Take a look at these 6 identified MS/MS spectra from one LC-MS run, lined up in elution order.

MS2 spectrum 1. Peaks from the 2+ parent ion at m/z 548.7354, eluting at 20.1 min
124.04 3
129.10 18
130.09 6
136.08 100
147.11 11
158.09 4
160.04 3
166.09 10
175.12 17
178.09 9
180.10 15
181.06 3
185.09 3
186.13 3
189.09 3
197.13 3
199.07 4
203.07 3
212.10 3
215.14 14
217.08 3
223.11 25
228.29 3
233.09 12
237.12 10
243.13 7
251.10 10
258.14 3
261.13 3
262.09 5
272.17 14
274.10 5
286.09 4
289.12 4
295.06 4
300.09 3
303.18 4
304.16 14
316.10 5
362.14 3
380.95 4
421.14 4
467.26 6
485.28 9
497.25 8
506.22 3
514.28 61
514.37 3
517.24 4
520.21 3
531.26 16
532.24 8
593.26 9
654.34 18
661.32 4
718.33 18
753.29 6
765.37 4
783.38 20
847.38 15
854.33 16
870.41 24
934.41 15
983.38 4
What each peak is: y1-NH3 158.09 | y1 175.12 | a2 215.14 | b2 243.13 | y2 304.16 | y4 506.22 | y5 593.26 | y6 753.29 | y7 854.33 | y8 983.38
Likeliest peptide: LETC(cam)SSDER
Probability: 0.90
Other possibilities: n/a
Precursor mass error: +5.5 ppm

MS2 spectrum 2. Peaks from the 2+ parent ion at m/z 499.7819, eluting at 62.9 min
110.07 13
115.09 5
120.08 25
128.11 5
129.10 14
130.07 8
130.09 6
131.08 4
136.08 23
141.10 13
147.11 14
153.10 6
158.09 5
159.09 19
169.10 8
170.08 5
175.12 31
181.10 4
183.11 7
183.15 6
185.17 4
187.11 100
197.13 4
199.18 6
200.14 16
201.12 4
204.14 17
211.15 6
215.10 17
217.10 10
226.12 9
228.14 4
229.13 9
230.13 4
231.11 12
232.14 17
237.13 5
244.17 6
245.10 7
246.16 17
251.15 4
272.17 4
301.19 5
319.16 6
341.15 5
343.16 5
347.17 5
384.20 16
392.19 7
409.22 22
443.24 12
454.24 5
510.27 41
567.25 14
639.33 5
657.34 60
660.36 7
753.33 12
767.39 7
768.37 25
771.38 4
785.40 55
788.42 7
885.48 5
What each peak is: y1-H2O 129.10 | y1-NH3 130.09 | y1 147.11 | a2 183.15 | y2-NH3 187.11 | y2 204.14 | b2 211.15 | y3 319.16 | int. PQD 341.15 | y8 2+ 443.24 | b4 454.24 | y6 660.36 | y7-NH3 771.38 | y7 788.42 | y8 885.48
Likeliest peptide: LPQDIIDGK
Probability: 0.99
Other possibilities: n/a
Precursor mass error: +4.8 ppm

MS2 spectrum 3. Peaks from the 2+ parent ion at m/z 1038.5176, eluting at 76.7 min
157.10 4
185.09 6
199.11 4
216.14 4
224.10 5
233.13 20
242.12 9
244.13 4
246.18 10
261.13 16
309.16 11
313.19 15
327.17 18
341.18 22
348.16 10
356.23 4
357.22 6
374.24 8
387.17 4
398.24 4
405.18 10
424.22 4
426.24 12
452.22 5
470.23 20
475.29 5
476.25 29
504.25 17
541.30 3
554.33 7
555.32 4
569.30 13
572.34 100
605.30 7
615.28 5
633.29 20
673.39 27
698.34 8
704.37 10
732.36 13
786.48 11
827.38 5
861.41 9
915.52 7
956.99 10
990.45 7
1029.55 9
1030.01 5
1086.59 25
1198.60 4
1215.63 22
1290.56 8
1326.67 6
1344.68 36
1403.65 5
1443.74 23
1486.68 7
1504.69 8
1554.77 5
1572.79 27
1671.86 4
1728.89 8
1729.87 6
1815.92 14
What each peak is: int. GV 157.10 | int. PS 185.09 | int. TP 199.11 | int. PSG-H2O 224.10 | a2 233.13 | int. PSG 242.12 | int. SGV 244.13 | y2 246.18 | b2 261.13 | int. PTQ-H2O 309.16 | int. PTQ 327.17 | int. PSGV 341.18 | b3 348.16 | y3-H2O 356.23 | y3-NH3 357.22 | y3 374.24 | b4-H2O 387.17 | b4 405.18 | int. PTQV 426.24 | int. PSGVE 470.23 | y4 475.29 | a5 476.25 | b5 504.25 | y5-H2O 554.33 | y5-NH3 555.32 | int. PSGVEV 569.30 | y5 572.34 | a6 605.30 | b6-H2O 615.28 | b6 633.29 | y6 673.39 | a7 704.37 | b7 732.36 | y7 786.48 | b8 861.41 | y8 915.52 | y18 2+ 956.99 | b9 990.45 | parent-NH3 2+ 1030.01 | y10 1086.59 | y11-NH3 1198.60 | y11 1215.63 | b12 1290.56 | y12-H2O 1326.67 | y12 1344.68 | b13 1403.65 | y13 1443.74 | b14-H2O 1486.68 | b14 1504.69 | y14-H2O 1554.77 | y14 1572.79 | y15 1671.86 | y16 1728.89 | y17 1815.92
Likeliest peptide: YPSGVEVEEGNELTPTQVK
Probability: 0.99
Other possibilities: n/a
Precursor mass error: +7.1 ppm

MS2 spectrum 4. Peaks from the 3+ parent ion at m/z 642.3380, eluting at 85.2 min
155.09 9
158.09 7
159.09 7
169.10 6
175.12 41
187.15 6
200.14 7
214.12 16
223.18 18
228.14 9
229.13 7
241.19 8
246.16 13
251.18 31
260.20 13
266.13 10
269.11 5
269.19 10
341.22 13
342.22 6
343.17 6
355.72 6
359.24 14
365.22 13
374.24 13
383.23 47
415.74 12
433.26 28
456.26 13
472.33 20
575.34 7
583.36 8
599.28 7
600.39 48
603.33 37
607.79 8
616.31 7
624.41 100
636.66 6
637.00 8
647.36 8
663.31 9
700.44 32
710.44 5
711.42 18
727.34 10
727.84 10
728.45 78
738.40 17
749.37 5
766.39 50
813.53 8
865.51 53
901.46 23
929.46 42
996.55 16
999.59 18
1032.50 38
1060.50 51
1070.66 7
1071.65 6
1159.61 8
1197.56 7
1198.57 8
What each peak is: y1-NH3 158.09 | y1 175.12 | y2-NH3 229.13 | y2 246.16 | int. HQ 266.13 | int. MH 269.11 | y3-NH3 342.22 | b3 343.17 | y3 359.24 | y7 2+ 433.26 | b4 456.26 | y4 472.33 | a5 575.34 | y5-NH3 583.36 | b9 2+ 599.28 | y5 600.39 | b5 603.33 | parent-NH3 3+ 636.66 | parent-NH3 3+ iso1 637.00 | b10 2+ 663.31 | y6-NH3 711.42 | b11 2+ 727.34 | b11 2+ iso1 727.84 | y6 728.45 | a6 738.40 | b6-NH3 749.37 | b6 766.39 | y7 865.51 | a7 901.46 | b7 929.46 | y8 996.55 | a8 1032.50 | b8 1060.50 | y9 1159.61 | b9 1197.56 | b9 iso1 1198.57
Likeliest peptide: RGELFYYMHQQIIAR
Probability: 0.99
Other possibilities: n/a
Precursor mass error: +7.5 ppm
Probably mixed in: AAAAGELPLTTLR (2+), giving b3 214.12 | y6 700.44 | y7 813.53 | y9 999.59

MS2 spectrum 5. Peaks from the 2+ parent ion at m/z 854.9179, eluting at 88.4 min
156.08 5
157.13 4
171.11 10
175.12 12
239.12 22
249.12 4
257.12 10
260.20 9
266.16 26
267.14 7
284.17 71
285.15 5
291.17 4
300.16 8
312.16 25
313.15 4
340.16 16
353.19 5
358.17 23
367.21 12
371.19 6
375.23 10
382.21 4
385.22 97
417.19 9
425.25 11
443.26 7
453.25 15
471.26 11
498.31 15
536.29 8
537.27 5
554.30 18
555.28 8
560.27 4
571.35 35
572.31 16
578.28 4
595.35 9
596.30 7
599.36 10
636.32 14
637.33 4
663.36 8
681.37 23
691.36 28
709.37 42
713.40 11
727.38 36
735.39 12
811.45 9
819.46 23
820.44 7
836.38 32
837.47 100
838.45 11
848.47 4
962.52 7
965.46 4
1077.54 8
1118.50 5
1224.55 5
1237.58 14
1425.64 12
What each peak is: b2 171.11 | y1 175.12 | y5 636.32 | y6 735.39 | y7 848.47 | y8 962.52 | y9 1077.54 | y10 1237.58 | y12 1425.64
Likeliest peptide: VALGMC(cam)DNLVTC(cam)TVR
Probability: 0.90
Other possibilities: n/a
Precursor mass error: +6.2 ppm

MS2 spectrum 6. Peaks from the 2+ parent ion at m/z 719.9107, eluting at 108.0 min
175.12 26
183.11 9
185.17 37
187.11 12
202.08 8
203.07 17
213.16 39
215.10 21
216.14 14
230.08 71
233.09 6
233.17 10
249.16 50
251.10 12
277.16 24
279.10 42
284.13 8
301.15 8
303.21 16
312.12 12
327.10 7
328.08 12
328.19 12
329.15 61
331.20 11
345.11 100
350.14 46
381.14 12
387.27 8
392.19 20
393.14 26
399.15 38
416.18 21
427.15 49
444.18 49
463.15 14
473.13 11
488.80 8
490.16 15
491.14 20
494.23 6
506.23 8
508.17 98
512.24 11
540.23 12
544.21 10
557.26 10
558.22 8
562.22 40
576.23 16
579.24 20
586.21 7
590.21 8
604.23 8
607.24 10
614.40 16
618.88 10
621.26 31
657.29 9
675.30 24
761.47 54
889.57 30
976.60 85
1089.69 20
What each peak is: y1 175.12 | b2 203.07 | b3 350.14 | y3 387.27 | y8 2+ 488.80 | y5 614.40 | y10 2+ 618.88 | y6 761.47 | y7 889.57 | y8 976.60 | y9 1089.69
Likeliest peptide: SDFLSKFNILVR
Probability: 0.99
Other possibilities: n/a
Precursor mass error: +6.1 ppm

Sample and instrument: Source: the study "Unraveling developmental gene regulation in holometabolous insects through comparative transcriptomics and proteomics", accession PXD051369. Derived from Bombyx mori. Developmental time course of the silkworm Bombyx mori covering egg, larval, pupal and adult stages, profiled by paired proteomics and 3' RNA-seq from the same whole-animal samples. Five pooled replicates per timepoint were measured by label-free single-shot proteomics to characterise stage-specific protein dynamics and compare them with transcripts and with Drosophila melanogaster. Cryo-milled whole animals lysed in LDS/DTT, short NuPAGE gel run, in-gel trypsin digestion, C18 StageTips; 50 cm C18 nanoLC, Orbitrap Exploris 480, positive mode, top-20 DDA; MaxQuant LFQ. Sample conditions: material: whole animal; time: egg, freshly laid (white); stage: egg. Proteins were digested with trypsin. The spectra come from Orbitrap Exploris 480, and fragmentation was by HCD.